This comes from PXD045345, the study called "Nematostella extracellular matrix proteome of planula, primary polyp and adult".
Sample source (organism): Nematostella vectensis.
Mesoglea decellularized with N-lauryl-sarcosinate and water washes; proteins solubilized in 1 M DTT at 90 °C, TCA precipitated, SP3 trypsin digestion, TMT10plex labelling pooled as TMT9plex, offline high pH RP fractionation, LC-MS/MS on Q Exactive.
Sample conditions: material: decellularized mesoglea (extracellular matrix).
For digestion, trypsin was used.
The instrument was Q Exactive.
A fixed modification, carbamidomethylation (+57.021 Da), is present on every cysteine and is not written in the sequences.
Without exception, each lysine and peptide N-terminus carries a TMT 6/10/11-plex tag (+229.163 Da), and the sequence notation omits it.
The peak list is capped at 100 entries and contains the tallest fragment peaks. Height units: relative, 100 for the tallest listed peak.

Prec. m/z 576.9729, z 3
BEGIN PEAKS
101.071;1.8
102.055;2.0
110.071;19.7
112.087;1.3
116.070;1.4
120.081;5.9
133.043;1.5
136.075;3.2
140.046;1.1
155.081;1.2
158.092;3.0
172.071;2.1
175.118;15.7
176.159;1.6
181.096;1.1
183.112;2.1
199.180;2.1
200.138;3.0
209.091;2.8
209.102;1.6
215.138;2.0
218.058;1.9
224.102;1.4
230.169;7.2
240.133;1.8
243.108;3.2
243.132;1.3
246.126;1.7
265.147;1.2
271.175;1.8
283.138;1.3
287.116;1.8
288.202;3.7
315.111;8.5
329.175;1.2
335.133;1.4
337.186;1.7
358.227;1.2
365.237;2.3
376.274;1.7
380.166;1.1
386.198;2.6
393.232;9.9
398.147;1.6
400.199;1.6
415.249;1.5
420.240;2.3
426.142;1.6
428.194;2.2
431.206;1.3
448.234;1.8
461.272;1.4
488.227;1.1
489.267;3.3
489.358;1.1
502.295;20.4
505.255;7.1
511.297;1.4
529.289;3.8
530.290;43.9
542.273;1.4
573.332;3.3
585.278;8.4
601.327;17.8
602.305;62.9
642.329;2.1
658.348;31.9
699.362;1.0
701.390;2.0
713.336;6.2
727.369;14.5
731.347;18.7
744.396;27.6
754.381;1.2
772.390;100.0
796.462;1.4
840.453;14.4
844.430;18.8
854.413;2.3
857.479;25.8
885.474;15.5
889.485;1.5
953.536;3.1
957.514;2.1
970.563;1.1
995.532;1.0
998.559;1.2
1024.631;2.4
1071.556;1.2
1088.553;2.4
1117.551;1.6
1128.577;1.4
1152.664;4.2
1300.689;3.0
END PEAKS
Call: YHAGNIIEPGCIR, probability 0.99
Mods: only the fixed ones
Elemental formula: C73[13C]4H122N21[15N]O21S
Theoretical neutral mass: 1727.8980 Da
Cleavages seen: 12 of 12
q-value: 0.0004
Organism: Nematostella vectensis
Fragment assignments: 102.055 [Imm-E] | 110.071 [Imm-H] | 112.087 [Imm-R-17] | 133.043 [Imm-C(cam)] | 136.075 [Imm-Y] | 155.081 [internal PG] | 158.092 [y_1-17] | 172.071 [internal GN] | 175.118 [y_1] | 209.102 [internal HA] | 215.138 [internal IE-28] | 218.058 [internal GC] | 230.169 [whole tag] | 243.108 [internal AGN] | 243.132 [internal IE] | 271.175 [y_2-17] | 288.202 [y_2] | 315.111 [internal PGC] | 365.237 [a_1] | 380.166 [internal HAGN] | 393.232 [b_1] | 428.194 [internal PGCI] | 431.206 [y_3-17] | 448.234 [y_3] | 488.227 [y_4-17] | 502.295 [a_2] | 505.255 [y_4] | 530.290 [b_2] | 573.332 [a_3] | 585.278 [y_5-17] | 601.327 [b_3] | 602.305 [y_5] | 658.348 [b_4] | 713.336 [y_6-18] | 731.347 [y_6] | 744.396 [a_5] | 754.381 [b_5-18] | 772.390 [b_5] | 844.430 [y_7] | 857.479 [a_6] | 885.474 [b_6] | 957.514 [y_8] | 970.563 [a_7] | 998.559 [b_7] | 1071.556 [y_9] | 1128.577 [y_10]